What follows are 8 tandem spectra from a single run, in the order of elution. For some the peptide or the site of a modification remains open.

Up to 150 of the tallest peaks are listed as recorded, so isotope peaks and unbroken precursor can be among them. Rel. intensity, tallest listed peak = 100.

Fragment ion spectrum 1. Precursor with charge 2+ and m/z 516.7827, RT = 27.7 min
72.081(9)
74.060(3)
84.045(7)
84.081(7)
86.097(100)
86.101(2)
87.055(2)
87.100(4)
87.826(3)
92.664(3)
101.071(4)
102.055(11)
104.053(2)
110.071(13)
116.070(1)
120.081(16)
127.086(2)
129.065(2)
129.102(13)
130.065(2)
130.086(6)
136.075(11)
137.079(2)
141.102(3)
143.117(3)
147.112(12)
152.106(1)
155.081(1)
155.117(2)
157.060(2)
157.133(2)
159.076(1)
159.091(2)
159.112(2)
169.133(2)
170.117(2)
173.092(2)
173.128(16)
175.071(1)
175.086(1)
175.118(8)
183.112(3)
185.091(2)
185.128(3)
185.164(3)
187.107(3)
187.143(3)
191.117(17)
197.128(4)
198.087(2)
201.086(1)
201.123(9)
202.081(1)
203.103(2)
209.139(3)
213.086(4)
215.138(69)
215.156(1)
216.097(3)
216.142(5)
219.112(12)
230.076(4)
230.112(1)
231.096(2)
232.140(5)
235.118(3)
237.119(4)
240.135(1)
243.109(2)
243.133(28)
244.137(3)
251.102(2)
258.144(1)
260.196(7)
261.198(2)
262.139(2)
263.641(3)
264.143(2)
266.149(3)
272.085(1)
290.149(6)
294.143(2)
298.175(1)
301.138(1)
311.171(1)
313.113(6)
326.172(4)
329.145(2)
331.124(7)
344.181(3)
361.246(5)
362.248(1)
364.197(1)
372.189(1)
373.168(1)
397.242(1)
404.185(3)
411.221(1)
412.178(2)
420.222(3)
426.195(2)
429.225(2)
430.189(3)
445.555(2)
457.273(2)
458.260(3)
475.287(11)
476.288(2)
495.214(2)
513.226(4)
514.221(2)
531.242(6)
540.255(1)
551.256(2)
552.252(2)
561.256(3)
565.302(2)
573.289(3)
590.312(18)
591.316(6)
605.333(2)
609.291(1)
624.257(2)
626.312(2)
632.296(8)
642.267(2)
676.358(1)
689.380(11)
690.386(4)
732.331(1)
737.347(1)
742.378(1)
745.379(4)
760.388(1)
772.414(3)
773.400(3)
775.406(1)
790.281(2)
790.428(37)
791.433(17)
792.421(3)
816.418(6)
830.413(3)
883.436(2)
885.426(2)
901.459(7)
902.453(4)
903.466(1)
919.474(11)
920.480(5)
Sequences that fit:
- LETVDNTLK | very high, 99%
Modifications: none
Calculated mass: 1031.5499 Da
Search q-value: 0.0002
Protein match: BPI fold-containing family A member 2 (BPIFA2, Q96DR5)
Order taken from the database: none
Fragment assignments:
  72.081 immonium V
  74.060 immonium T
  84.045 immonium E-H2O
  84.081 immonium K-NH3
  86.097 immonium L/I
  87.055 immonium N
  87.100 immonium L/I 13C
  102.055 immonium E
  129.102 y1-H2O
  130.086 y1-NH3
  147.112 y1
  173.128 int TV-CO
  183.112 int TV-H2O
  198.087 int NT-H2O
  201.123 int TV
  202.081 int DN-CO
  203.103 int ET-CO
  213.086 int ET-H2O
  215.138 a2
  216.097 int NT
  216.142 a2 13C
  230.076 int DN
  231.096 int ET
  243.133 b2
  244.137 b2 13C
  260.196 y2
  261.198 y2 13C
  313.113 int DNT-H2O
  326.172 b3-H2O
  329.145 int VDN
  331.124 int DNT
  344.181 b3
  361.246 y3
  362.248 y3 13C
  430.189 int TVDN
  457.273 y4-H2O
  458.260 y4-NH3
  475.287 y4
  476.288 y4 13C
  573.289 y5-NH3
  590.312 y5
  591.316 y5 13C
  689.380 y6
  690.386 y6 13C
  772.414 y7-H2O
  773.400 y7-NH3
  790.428 y7
  791.433 y7 13C
  901.459 y8-H2O
  919.474 y8
  920.480 y8 13C

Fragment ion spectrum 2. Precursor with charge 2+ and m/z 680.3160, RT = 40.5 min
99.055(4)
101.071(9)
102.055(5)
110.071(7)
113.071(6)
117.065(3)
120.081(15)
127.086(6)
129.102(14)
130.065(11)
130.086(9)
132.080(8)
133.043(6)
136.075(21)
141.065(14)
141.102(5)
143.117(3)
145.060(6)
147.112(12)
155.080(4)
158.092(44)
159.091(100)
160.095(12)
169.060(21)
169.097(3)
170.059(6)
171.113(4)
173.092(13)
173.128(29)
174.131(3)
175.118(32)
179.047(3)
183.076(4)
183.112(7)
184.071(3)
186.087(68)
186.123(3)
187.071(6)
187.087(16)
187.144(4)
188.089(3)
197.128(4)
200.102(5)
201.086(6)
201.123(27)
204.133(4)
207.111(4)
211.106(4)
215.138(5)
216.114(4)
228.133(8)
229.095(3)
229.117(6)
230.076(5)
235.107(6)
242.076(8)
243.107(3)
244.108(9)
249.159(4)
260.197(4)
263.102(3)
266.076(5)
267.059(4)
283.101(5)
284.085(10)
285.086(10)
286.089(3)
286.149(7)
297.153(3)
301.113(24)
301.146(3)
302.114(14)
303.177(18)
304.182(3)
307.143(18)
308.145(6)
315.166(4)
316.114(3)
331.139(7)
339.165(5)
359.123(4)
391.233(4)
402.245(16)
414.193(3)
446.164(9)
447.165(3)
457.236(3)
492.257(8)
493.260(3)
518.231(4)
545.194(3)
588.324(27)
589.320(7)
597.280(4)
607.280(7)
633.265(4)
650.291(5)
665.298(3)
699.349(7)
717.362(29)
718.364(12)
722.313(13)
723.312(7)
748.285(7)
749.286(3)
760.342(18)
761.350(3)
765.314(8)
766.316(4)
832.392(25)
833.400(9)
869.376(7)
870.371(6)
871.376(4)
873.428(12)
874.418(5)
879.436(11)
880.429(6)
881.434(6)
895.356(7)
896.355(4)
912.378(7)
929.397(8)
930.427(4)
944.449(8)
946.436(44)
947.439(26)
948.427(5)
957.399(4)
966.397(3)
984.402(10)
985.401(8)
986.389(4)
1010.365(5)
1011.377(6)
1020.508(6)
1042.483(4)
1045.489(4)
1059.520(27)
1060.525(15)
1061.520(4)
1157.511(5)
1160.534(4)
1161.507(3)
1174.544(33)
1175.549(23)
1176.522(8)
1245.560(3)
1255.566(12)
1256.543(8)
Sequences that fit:
- NADLNDEWVQR | very high, 99%
Modifications: none
Calculated mass: 1358.6215 Da
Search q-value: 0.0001
Protein match: Cystatin-SN (CST1, P01037)
Order taken from the database: N1-A2
Fragment assignments:
  101.071 immonium Q
  102.055 immonium E
  158.092 a2
  159.091 immonium W
  160.095 immonium W 13C
  169.060 b2-NH3
  175.118 y1
  186.087 b2
  187.071 int AD
  201.123 int DL-CO
  228.133 int LN
  229.117 int DL
  230.076 int ND
  283.101 b3-H2O
  284.085 b3-NH3
  286.149 y2-NH3
  301.113 b3
  303.177 y2
  304.182 y2 13C
  402.245 y3
  414.193 b4
  545.194 int NDEW
  588.324 y4
  699.349 y5-H2O
  717.362 y5
  718.364 y5 13C
  832.392 y6
  833.400 y6 13C
  946.436 y7
  947.439 y7 13C
  1042.483 y8-NH3
  1059.520 y8
  1060.525 y8 13C
  1061.520 y8 13C2
  1157.511 y9-NH3
  1174.544 y9
  1175.549 y9 13C

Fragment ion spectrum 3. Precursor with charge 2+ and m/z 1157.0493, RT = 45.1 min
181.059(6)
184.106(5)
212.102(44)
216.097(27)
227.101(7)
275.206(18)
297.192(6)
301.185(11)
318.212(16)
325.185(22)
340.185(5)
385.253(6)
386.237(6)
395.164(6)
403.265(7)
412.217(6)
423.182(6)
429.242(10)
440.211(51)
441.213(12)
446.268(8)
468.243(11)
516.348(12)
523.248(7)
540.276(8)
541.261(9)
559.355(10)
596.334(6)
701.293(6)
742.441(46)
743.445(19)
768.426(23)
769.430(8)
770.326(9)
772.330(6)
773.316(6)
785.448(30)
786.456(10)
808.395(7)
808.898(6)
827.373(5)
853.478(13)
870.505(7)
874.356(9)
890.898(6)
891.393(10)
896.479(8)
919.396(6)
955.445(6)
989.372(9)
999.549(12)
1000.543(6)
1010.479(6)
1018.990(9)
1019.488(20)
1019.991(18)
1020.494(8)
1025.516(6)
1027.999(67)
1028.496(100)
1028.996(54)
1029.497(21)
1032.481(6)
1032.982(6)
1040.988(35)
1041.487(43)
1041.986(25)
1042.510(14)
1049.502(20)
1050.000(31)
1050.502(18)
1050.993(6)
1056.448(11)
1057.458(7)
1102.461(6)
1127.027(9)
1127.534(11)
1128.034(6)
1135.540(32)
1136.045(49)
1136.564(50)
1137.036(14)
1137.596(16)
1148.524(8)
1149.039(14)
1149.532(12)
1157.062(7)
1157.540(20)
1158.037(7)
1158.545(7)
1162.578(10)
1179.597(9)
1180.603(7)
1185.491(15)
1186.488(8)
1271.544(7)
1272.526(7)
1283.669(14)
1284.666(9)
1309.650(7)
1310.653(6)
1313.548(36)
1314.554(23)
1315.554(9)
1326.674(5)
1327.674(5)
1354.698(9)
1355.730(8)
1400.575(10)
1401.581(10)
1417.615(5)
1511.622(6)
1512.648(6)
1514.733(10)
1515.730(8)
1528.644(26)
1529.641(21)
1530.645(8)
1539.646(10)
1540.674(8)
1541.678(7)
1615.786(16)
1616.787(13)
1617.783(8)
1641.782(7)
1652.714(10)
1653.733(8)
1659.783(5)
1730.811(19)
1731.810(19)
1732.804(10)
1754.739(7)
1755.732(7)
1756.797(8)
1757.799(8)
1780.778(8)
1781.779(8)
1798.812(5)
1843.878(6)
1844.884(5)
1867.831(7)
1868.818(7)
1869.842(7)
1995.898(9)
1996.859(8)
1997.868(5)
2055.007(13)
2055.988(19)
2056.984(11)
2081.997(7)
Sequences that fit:
- SQPNLDTC[Carbamidomethyl]AFHEQPELQK[Carbamyl]K | moderate, 65%
- SQPNLDTC[Carbamidomethyl]AFHEQPELQKK[Carbamyl] | very low, 5%
- none of these | very low, 30%
Fragment assignments (best match):
  216.097 b2
  301.185 y2-NH3
  318.212 y2
  325.185 int PNL
  340.185 int PEL
  395.164 int HEQ
  429.242 y3-NH3
  440.211 int PNLD
  441.213 int PNLD 13C
  446.268 y3
  468.243 int QPEL
  523.248 b5-NH3
  540.276 b5
  541.261 int PNLDT
  559.355 y4
  701.293 int PNLDTC[Carbamidomethyl]
  768.426 y6-NH3
  769.430 y6-NH3 13C
  785.448 y6
  786.456 y6 13C
  896.479 y7-NH3
  1025.516 y8-NH3
  1040.988 y17-NH3²⁺
  1041.487 y17-NH3²⁺ 13C
  1041.986 y17-NH3²⁺ 13C2
  1049.502 y17²⁺
  1050.000 y17²⁺ 13C
  1050.502 y17²⁺ 13C2
  1148.524 precursor-NH3²⁺
  1162.578 y9-NH3
  1179.597 y9
  1180.603 y9 13C
  1271.544 b11
  1309.650 y10-NH3
  1310.653 y10-NH3 13C
  1326.674 y10
  1327.674 y10 13C
  1400.575 b12
  1401.581 b12 13C
  1511.622 b13-NH3
  1528.644 b13
  1529.641 b13 13C
  1530.645 b13 13C2
  1641.782 y13-NH3
  1754.739 b15
  1755.732 b15 13C
  1756.797 y14-NH3
  1757.799 y14-NH3 13C
  1867.831 b16
  1995.898 b17

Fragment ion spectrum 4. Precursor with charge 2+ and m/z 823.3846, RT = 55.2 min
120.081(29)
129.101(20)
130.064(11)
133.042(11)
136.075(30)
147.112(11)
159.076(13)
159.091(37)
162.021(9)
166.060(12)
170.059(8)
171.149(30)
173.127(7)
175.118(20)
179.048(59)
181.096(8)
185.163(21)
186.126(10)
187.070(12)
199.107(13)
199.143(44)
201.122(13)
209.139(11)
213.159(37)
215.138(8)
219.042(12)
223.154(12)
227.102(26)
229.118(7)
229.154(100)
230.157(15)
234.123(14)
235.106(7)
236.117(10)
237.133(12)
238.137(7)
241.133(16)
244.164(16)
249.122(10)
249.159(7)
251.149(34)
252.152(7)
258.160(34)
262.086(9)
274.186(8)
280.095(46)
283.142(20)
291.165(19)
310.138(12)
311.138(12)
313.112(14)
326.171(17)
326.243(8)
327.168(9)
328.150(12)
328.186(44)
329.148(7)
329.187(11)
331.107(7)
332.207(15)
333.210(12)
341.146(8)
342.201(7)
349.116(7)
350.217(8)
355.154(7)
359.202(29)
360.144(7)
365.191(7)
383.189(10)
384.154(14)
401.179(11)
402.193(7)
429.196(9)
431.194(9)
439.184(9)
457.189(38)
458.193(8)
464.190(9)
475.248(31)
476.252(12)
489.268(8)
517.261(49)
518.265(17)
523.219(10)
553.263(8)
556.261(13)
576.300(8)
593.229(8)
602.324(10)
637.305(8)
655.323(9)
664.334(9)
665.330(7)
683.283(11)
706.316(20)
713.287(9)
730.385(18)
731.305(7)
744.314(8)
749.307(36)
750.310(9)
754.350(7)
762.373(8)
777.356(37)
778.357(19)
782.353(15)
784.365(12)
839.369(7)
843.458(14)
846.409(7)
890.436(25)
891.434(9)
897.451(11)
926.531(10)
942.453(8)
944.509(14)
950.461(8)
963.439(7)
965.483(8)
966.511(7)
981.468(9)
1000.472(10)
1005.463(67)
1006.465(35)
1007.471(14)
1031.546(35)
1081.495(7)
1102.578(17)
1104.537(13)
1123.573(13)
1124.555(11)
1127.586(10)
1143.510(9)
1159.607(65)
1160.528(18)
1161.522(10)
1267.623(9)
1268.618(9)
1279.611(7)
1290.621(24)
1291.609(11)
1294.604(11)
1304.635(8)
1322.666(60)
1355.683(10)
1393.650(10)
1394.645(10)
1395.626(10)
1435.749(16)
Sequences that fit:
- VVELPTEEPEVGSTC[Carbamidomethyl] | high, 85%
- none of these | very low, 15%
Modifications: carbamidomethylation on C15
Calculated mass: 1644.7553 Da
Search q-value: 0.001
Protein match: Kallikrein-1 (KLK1, P06870)
Order taken from the database: L4-E8, P9-E10, V11-S13
Fragment assignments:
  133.042 immonium C(cam)
  171.149 a2
  179.048 y1
  199.143 b2
  262.086 y2-H2O
  280.095 y2
  328.186 b3
  329.187 b3 13C
  349.116 y3-H2O
  523.219 y5
  731.305 y7-H2O
  749.307 y7
  750.310 y7 13C
  897.451 b8

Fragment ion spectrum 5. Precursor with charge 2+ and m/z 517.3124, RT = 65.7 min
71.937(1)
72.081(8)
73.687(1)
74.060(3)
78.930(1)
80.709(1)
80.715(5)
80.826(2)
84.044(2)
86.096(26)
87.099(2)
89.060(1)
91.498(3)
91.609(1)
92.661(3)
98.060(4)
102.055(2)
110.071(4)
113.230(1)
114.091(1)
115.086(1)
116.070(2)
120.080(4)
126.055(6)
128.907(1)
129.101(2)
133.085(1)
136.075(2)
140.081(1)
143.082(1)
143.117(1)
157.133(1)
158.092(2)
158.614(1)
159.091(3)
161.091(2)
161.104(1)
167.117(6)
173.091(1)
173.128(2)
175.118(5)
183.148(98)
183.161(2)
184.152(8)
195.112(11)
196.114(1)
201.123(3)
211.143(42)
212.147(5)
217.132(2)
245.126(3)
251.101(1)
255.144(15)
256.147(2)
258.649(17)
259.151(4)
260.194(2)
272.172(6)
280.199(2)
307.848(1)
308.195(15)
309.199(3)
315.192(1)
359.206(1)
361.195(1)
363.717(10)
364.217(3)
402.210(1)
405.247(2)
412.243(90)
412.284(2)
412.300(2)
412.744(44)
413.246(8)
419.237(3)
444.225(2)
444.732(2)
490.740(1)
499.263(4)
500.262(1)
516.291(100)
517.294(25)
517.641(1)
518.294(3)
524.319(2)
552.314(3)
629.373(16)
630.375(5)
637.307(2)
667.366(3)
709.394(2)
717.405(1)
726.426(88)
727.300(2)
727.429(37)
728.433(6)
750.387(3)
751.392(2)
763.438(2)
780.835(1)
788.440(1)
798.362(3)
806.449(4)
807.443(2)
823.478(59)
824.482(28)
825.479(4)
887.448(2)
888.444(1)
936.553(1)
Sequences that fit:
- PLPPIPFPR | high, 90%
Modifications: none
Calculated mass: 1032.6120 Da
Order taken from the database: P1-L2
Fragment assignments:
  86.096 immonium L/I
  87.099 immonium L/I 13C
  120.080 immonium F
  158.092 y1-NH3
  167.117 int PP-CO
  175.118 y1
  183.148 a2
  184.152 a2 13C
  195.112 int PP
  196.114 int PP 13C
  211.143 b2
  212.147 b2 13C
  217.132 int PF-CO
  245.126 int PF
  255.144 y2-NH3
  256.147 y2-NH3 13C
  258.649 y4²⁺
  259.151 y4²⁺ 13C
  272.172 y2
  280.199 a3
  308.195 b3
  309.199 b3 13C
  315.192 y5²⁺
  363.717 y6²⁺
  364.217 y6²⁺ 13C
  402.210 y3-NH3
  405.247 b4
  412.243 y7²⁺
  412.744 y7²⁺ 13C
  413.246 y7²⁺ 13C2
  419.237 y3
  499.263 y4-NH3
  500.262 y4-NH3 13C
  552.314 int PPIPF
  629.373 y5
  630.375 y5 13C
  709.394 y6-NH3
  726.426 y6
  727.429 y6 13C
  728.433 y6 13C2
  806.449 y7-NH3
  823.478 y7
  824.482 y7 13C
  825.479 y7 13C2

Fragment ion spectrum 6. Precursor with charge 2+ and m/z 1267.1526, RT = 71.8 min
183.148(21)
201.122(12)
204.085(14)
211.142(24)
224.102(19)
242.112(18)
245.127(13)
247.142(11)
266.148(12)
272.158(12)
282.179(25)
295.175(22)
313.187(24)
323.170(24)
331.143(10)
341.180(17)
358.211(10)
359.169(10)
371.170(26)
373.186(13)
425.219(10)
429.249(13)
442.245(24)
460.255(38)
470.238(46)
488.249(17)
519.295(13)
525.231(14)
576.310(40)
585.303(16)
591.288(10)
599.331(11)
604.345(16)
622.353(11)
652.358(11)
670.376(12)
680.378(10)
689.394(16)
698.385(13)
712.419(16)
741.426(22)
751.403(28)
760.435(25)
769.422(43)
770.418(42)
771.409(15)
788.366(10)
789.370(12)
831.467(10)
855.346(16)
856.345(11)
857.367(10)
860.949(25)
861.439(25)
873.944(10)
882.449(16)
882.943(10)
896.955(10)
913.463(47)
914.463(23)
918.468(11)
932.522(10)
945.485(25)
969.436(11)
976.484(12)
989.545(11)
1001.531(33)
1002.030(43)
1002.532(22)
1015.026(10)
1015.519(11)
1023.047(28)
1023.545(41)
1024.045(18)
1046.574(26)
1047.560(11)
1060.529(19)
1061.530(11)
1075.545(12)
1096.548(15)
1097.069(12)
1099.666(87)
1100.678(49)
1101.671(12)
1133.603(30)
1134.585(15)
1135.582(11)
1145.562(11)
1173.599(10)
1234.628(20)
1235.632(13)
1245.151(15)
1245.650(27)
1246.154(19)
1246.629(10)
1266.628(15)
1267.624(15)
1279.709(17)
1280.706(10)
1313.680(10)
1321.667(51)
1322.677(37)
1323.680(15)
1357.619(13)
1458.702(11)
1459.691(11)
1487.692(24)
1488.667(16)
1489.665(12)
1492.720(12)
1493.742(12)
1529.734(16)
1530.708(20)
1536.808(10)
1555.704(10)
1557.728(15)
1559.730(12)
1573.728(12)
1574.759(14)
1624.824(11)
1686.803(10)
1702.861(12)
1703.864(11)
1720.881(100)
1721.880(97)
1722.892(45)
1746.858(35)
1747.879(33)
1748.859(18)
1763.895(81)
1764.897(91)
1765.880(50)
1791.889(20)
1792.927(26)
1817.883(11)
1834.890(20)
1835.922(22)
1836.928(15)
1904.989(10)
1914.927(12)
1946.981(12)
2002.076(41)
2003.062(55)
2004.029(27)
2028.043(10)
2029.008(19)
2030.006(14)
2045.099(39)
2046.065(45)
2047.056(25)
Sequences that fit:
- PSVFPLAPC[Carbamidomethyl]SRSTSGGTAALGC[Carbamidomethyl]LVK | moderate, 70%
- none of these | very low, 30%
Fragment assignments:
  266.148 b3-H2O
  519.295 y4
  576.310 y5
  689.394 y6
  760.435 y7
  831.467 y8
  932.522 y9
  989.545 y10
  1046.574 y11
  1133.603 y12
  1234.628 y13
  1235.632 y13 13C
  1321.667 y14
  1322.677 y14 13C
  1323.680 y14 13C2

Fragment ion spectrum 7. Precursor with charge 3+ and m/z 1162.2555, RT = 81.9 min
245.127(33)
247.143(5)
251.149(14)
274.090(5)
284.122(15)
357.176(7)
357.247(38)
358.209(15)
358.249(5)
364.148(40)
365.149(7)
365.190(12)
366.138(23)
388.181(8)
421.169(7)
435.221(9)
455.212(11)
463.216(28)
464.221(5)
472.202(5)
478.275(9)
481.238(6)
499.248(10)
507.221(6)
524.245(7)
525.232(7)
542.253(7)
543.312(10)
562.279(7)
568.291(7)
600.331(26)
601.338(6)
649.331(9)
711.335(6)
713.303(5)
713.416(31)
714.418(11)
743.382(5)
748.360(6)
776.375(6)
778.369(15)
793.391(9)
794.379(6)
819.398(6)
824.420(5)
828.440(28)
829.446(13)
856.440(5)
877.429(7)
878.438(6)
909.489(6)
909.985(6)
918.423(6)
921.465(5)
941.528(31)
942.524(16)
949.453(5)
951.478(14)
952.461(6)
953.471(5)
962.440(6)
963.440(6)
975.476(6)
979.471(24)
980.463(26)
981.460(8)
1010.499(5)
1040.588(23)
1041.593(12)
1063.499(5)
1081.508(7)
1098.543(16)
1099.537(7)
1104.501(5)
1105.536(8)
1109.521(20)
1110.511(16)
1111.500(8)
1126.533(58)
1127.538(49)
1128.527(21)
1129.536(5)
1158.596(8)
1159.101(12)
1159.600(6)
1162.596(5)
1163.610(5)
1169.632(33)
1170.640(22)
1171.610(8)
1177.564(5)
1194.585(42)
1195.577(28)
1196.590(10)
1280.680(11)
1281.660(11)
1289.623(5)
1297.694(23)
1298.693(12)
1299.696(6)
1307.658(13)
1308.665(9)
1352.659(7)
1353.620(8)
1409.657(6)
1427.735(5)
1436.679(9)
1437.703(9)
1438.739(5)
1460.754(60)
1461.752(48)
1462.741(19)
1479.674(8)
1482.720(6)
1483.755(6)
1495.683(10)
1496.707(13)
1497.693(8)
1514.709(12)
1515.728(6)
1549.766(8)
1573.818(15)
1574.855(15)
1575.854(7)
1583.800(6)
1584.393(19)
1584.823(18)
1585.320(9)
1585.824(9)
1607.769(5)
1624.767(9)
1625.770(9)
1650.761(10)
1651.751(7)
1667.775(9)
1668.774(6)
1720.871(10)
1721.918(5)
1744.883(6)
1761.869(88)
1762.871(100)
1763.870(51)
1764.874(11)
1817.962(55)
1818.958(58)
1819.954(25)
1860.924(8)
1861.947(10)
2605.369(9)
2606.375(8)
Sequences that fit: unassigned

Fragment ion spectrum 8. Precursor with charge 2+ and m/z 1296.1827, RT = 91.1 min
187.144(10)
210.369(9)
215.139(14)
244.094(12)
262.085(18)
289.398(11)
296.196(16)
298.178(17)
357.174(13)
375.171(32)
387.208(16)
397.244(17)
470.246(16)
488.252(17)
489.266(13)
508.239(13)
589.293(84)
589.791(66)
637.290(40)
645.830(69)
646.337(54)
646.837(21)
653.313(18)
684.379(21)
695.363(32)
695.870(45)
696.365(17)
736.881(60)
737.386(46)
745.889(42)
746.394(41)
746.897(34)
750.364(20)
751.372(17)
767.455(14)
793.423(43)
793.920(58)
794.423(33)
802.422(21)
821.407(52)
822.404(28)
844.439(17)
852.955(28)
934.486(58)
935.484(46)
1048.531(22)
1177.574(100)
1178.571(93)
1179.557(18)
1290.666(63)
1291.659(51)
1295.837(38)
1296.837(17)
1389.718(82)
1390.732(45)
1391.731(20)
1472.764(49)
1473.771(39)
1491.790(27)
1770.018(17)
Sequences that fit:
- PADRHNLLRPETVESLFYLYR picked at isotope +2 | very low, 35%
- none of these | moderate, 65%
Fragment assignments:
  645.830 y10²⁺
  646.337 y10²⁺ 13C
  646.837 y10²⁺ 13C2
  750.364 y12-NH3²⁺
  1290.666 y10
  1291.659 y10 13C

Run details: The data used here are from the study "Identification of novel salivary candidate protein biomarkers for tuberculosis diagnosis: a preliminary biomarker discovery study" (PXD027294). In terms of species, the sample is from Homo sapiens. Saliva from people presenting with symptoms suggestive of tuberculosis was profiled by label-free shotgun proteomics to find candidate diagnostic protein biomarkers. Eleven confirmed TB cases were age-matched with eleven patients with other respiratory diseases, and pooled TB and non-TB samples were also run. The digestion used trypsin. How were the spectra acquired? On Q Exactive, using HCD.